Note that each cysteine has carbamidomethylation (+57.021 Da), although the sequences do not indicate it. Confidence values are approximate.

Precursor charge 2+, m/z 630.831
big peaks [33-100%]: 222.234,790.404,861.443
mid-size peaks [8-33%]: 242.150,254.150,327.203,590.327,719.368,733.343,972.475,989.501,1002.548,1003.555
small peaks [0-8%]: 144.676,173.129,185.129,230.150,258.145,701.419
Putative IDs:
1) ASLQAAEETGRK: 0.90
Modified residues: none; Elemental formula: C51H89N17O20; Theoretical neutral mass: 1259.6470 Da; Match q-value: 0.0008; Protein match: Protein arginine N-methyltransferase (KK1_003470, A0A151SR51); Species: Cajanus cajan
Fragment annotation: 861.443 is y8 | 790.404 is y7 | 254.150 is b3-18 | 989.501 is y9 | 719.368 is y6 | 972.475 is y9-17 | 590.327 is y5 | 242.150 is internal LQ

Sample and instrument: Taxonomy: Cajanus cajan. Experimental condition: material: leaf. Proteolysis was carried out with trypsin. Spectra were acquired on Q Exactive HF.